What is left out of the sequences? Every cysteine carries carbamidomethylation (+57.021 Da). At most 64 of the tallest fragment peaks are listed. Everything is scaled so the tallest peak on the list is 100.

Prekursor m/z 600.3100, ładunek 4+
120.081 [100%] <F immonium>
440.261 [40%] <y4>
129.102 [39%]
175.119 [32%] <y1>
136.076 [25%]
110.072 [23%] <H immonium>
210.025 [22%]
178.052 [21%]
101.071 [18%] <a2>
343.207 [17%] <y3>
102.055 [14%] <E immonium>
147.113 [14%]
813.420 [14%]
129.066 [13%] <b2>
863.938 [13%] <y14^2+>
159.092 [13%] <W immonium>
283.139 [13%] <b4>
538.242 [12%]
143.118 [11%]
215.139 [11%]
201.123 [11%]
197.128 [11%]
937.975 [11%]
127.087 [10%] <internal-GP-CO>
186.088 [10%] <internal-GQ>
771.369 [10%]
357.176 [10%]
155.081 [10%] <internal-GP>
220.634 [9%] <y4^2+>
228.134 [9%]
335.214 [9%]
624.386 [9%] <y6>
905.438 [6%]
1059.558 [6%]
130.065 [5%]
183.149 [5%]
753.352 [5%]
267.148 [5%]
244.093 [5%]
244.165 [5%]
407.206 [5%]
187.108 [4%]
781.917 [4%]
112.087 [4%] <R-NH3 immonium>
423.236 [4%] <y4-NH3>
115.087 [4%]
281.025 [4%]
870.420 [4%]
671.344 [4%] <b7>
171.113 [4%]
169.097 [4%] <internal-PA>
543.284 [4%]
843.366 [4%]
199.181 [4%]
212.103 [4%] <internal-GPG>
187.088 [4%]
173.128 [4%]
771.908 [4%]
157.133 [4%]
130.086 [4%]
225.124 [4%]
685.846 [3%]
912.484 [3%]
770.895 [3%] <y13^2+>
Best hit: AGPGQLFWAERFHFEALPPAR isolated at M+1
ID confidence: 0.80
Close rivals: AGPGQ(deam)LFWAERFHFEALPPAR, 0.10
The extra dalton could be deamidation or an isotope peak.
Source protein: RAS protein activator like-3 (RASAL3, Q86YV0); Protein positions: 344-364; Protein's organism: Homo sapiens; Measured neutral mass: 2397.211 Da (M+1 peak)

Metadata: The origin of the sample is Homo sapiens. Conditions of this sample: material: peripheral blood mononuclear cells; treatment: untreated control; extract: cytoplasmic proteins; method: LC-MS/MS, Q Exactive. Proteolytic enzyme: trypsin. The fragmentation method was HCD.